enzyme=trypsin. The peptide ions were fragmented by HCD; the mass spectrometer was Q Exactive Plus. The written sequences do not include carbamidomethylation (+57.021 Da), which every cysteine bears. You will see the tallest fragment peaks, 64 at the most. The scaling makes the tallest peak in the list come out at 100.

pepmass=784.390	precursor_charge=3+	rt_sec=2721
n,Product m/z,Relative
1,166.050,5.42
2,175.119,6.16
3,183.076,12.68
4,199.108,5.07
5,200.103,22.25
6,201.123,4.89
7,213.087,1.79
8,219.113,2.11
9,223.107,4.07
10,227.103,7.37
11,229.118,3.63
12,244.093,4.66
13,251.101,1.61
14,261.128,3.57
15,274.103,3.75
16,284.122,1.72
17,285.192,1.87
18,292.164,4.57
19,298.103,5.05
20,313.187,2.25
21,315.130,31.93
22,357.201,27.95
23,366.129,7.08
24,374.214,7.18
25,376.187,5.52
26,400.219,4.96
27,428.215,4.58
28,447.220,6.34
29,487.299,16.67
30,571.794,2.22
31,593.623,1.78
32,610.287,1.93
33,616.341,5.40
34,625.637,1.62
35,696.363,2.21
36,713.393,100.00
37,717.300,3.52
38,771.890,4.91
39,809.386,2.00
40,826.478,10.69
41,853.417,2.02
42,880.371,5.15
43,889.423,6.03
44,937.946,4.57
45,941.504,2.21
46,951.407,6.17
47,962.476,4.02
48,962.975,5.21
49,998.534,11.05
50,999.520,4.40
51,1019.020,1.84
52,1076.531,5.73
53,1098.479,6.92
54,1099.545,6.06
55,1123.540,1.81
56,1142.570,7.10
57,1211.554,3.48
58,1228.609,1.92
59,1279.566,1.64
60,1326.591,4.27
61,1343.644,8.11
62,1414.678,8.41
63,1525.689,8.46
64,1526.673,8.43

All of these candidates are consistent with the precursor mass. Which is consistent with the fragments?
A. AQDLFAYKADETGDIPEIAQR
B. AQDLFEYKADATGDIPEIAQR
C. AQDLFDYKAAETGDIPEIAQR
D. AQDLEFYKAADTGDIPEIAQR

Answer A: AQDLFAYKADETGDIPEIAQR. The b and y ion matches total 23 for A, 16 for B, 18 for C and 16 for D.

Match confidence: 99%
Ions assigned:
m/z 175.12: y1+
m/z 374.21: y3+
m/z 487.30: y4+
m/z 616.34: y5+
m/z 713.39: y6+
m/z 357.20: y6++
m/z 826.48: y7+
m/z 941.50: y8+
m/z 998.53: y9+
m/z 1228.61: y11+
m/z 1343.64: y12+
m/z 1414.68: y13+
m/z 771.89: y14++
m/z 853.42: y15++
m/z 962.48: y17++
m/z 1019.02: y18++
m/z 1076.53: y19++
m/z 200.10: b2+
m/z 315.13: b3+
m/z 428.22: b4+
m/z 809.39: b7+
m/z 1123.54: b10+
m/z 1525.69: b14+
m/z 696.36: y6-NH3+
m/z 183.08: b2-NH3+
m/z 298.10: b3-NH3+
m/z 400.22: a4+
m/z 199.11: int(PE-CO)
m/z 201.12: int(DL-CO)
m/z 219.11: int(FA)
m/z 227.10: int(PE)
m/z 229.12: int(DL)
m/z 244.09: int(QD)
m/z 274.10: int(TGD)
m/z 292.16: int(YK)
m/z 313.19: int(IAQ)
m/z 376.19: int(DLF)
m/z 447.22: int(DLFA)
m/z 962.98: y17++ 13C